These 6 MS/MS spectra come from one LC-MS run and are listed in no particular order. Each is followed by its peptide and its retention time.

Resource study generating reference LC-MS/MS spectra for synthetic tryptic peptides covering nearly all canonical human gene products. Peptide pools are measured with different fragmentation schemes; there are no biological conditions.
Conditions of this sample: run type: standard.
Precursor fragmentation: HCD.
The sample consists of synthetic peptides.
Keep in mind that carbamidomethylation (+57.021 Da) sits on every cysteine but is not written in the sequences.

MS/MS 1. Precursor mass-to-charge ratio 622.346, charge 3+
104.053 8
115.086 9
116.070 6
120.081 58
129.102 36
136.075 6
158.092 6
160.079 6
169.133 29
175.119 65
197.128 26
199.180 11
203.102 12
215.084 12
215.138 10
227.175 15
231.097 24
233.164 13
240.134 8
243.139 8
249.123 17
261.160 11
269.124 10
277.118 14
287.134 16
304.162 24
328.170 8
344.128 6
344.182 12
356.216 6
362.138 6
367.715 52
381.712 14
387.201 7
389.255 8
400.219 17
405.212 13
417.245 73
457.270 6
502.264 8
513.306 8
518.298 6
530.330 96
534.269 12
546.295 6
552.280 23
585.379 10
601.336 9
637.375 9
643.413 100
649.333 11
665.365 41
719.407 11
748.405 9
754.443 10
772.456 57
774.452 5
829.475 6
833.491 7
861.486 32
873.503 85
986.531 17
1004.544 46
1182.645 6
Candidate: FEKFLPVMTEILLER (prob. 99%)
Explained peaks: 643.413 y5, 530.330 y4, 873.503 y7, 417.245 y3, 175.119 y1, 120.081 Imm-F, 772.456 y6, 1004.544 y8, 665.365 b5, 861.486 b7, 169.133 internal-PV-28, 197.128 internal-PV, 231.097 internal-TE, 304.162 y2, 552.280 b4, 249.123 a2, 400.219 y3-17, 986.531 y8-18, 287.134 y2-17, 227.175 internal-IL, 381.712 b6(2+), 277.118 b2, 233.164 internal-FL-28, 405.212 b3, 203.102 internal-TE-28, 534.269 b4-18, 344.182 internal-TEI, 261.160 internal-FL, 199.180 internal-IL-28, 754.443 y6-18, 104.053 Imm-M, 328.170 internal-PVM, 389.255 internal-KFL, 513.306 y4-17, 387.201 b3-18, 833.491 a7, 1182.645 y10-18, 362.138 internal-MTE, 356.216 internal-EIL, 158.092 y1-17, 518.298 internal-EKFL, 344.128 internal-MTE-18
Elution time: 56.4 minutes

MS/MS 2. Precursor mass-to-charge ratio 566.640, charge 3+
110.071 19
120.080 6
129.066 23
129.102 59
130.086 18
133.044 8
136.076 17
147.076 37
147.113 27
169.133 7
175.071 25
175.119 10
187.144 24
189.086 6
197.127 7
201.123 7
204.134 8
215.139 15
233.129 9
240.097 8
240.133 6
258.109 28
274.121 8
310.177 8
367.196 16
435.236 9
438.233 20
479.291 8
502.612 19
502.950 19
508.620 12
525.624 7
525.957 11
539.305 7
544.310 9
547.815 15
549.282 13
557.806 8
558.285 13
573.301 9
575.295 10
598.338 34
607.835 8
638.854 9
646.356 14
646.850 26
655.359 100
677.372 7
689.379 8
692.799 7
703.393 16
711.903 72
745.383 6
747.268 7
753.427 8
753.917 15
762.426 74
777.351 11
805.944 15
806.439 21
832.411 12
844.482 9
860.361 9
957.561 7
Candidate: SSTLNTHIRIHAGYK (prob. 99%)
Explained peaks: 655.359 y11(2+), 762.426 y13(2+), 711.903 y12(2+), 129.102 y1-18, 147.076 a2, 598.338 y10(2+), 258.109 b3-18, 147.113 y1, 646.850 y11-17(2+), 175.071 b2, 187.144 internal-TL-28, 129.066 internal-AG, 806.439 y14(2+) M+1, 438.233 y4, 110.071 Imm-H, 130.086 y1-17, 136.076 Imm-Y, 367.196 y3, 703.393 y12-17(2+), 753.917 y13-17(2+), 547.815 y9(2+), 215.139 internal-TL, 805.944 y14(2+), 646.356 y11-18(2+), 508.620 y13(3+), 575.295 y5, 844.482 y7, 310.177 y2, 753.427 y13-18(2+), 479.291 y8(2+), 539.305 y9-17(2+), 197.127 internal-TL-18, 957.561 y8, 189.086 internal-ST
Elution time: 22.1 minutes

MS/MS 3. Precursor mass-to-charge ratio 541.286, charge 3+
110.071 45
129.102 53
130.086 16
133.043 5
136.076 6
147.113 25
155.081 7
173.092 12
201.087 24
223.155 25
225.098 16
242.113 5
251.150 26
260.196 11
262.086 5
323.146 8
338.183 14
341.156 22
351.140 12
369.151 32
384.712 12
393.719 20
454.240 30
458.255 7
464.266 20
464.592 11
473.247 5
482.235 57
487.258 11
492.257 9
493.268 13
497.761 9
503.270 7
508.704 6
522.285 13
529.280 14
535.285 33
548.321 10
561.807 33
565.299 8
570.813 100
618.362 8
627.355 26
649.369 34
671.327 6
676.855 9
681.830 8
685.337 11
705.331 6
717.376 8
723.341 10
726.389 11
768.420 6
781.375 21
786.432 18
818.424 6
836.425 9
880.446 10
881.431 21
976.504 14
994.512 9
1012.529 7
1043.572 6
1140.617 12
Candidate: GSSHLPGSLHTCKLK (prob. 99%)
Explained peaks: 570.813 y10(2+), 482.235 b5, 129.102 y1-18, 110.071 Imm-H, 649.369 y5, 535.285 precursor-18(3+), 561.807 y10-18(2+), 369.151 b4, 454.240 a5, 251.150 internal-HL, 627.355 y11(2+), 223.155 internal-HL-28, 147.113 y1, 341.156 a4, 393.719 y6(2+), 786.432 y6, 130.086 y1-17, 225.098 internal-SH, 338.183 internal-SHL, 522.285 y9(2+), 493.268 y13(3+), 351.140 b4-18, 1140.617 y10, 384.712 y6-18(2+), 260.196 y2, 548.321 y4, 723.341 b8, 492.257 internal-PGSLH, 836.425 b9, 681.830 b13(2+), 155.081 internal-PG, 1043.572 y9, 768.420 y6-18, 705.331 b8-18, 133.043 Imm-C(cam), 242.113 internal-PGS, 262.086 internal-TC
Elution time: 18.4 minutes

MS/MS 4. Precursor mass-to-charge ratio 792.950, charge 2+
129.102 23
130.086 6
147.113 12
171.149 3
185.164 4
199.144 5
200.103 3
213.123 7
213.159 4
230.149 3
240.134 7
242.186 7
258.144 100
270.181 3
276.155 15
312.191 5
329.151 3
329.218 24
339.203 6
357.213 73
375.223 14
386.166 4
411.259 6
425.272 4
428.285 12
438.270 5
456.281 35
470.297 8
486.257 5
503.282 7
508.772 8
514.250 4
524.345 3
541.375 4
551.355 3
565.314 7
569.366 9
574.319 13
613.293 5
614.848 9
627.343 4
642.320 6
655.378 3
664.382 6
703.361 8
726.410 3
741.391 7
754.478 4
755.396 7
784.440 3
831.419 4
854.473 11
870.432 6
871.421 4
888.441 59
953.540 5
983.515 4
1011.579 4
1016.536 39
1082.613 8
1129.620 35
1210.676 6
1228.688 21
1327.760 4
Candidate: SGLVVLKGQEAQVEK (prob. 99%)
Explained peaks: 258.144 b3, 357.213 b4, 888.441 y8, 1016.536 y9, 456.281 b5, 1129.620 y10, 329.218 a4, 129.102 y1-18, 1228.688 y11, 276.155 y2, 375.223 y3, 574.319 y5, 428.285 a5, 147.113 y1, 569.366 b6, 614.848 y11(2+), 508.772 y9(2+), 1082.613 b11, 703.361 y6, 240.134 b3-18, 242.186 internal-LK, 565.314 y10(2+), 503.282 y4, 664.382 y12(2+), 1210.676 b12, 870.432 y8-18, 130.086 y1-17, 339.203 b4-18, 438.270 b5-18, 199.144 internal-VV, 486.257 y4-17, 831.419 y7, 185.164 internal-LV-28, 754.478 b8, 386.166 internal-GQEA, 1011.579 b10, 871.421 y8-17, 1327.760 y12, 213.159 internal-LV, 655.378 b13(2+), 784.440 precursor-17(2+), 230.149 a3, 551.355 b6-18, 270.181 internal-GLV, 200.103 internal-AQ, 171.149 internal-VV-28
Elution time: 28.1 minutes

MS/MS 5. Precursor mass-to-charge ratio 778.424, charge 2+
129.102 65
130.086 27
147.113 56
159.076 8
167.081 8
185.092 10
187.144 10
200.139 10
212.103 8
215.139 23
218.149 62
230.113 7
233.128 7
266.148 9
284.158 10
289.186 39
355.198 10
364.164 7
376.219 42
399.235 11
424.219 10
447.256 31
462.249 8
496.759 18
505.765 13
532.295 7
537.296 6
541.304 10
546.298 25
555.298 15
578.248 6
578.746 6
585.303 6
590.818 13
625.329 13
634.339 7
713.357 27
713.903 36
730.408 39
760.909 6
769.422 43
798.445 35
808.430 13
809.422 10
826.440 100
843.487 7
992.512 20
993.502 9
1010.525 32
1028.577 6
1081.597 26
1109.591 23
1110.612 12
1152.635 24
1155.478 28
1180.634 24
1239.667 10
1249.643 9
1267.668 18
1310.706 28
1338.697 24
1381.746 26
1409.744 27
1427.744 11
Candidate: ELREGQLPSVASAAK (prob. 99%)
Explained peaks: 826.440 b7, 129.102 y1-18, 218.149 y2, 147.113 y1, 769.422 precursor-18(2+), 376.219 y4, 289.186 y3, 730.408 y8, 713.903 y14(2+), 798.445 a7, 1010.525 b9, 447.256 y5, 1310.706 a13, 130.086 y1-17, 1409.744 b14, 713.357 b6, 1381.746 a14, 1081.597 a10, 546.298 b10-18(2+), 1338.697 b13, 1180.634 b11, 1152.635 a11, 1109.591 b10, 215.139 a2, 992.512 b9-18, 1267.668 b12, 496.759 b9-18(2+), 555.298 b10(2+), 505.765 b9(2+), 590.818 b11(2+), 625.329 b12-18(2+), 808.430 b7-18, 399.235 b3, 355.198 internal-PSVA, 809.422 b7-17, 185.092 internal-PS, 284.158 internal-PSV, 1239.667 a12, 200.139 y2-18, 266.148 internal-PSV-18, 1249.643 b12-18, 993.502 b9-17, 462.249 b8(2+), 167.081 internal-PS-18, 159.076 internal-AS, 212.103 internal-ASA-18, 634.339 b12(2+), 230.113 internal-ASA, 843.487 y9, 1028.577 y11, 585.303 b5
Elution time: 27.8 minutes

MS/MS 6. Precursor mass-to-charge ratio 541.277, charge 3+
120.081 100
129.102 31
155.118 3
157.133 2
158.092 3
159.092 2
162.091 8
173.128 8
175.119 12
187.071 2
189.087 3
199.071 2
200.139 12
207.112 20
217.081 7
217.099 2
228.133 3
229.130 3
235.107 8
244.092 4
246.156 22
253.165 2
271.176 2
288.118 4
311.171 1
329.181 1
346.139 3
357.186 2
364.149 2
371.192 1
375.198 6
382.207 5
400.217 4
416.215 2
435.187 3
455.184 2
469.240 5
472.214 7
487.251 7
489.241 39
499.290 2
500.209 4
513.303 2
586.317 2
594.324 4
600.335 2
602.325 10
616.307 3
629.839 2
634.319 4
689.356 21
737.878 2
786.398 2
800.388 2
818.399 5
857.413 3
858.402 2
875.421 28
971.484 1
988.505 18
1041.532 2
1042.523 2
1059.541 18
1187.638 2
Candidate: FSEAKALGESINEAR (prob. 99%)
Explained peaks: 120.081 Imm-F, 489.241 y4, 875.421 y8, 246.156 y2, 689.356 y6, 207.112 a2, 1059.541 y10, 988.505 y9, 175.119 y1, 200.139 internal-AK, 602.325 y5, 235.107 b2, 472.214 y4-17, 217.081 internal-SE, 375.198 y3, 818.399 y7, 594.324 y11(2+), 400.217 internal-EAKA, 634.319 b6, 288.118 internal-SEA, 244.092 internal-NE, 857.413 y8-18, 229.130 y2-17, 346.139 b3-18, 189.087 internal-SE-28, 616.307 b6-18, 435.187 b4, 158.092 y1-17, 228.133 internal-IN, 858.402 y8-17, 187.071 internal-GE, 217.099 b2-18, 1041.532 y10-18, 416.215 internal-SEAK, 199.071 internal-SE-18, 364.149 b3, 357.186 y3-18, 271.176 internal-AKA, 1187.638 y11, 1042.523 y10-17, 629.839 y12(2+), 800.388 y7-18, 737.878 y14(2+), 371.192 internal-ALGE, 311.171 internal-EAK-18, 329.181 internal-EAK, 971.484 y9-17
Elution time: 29.3 minutes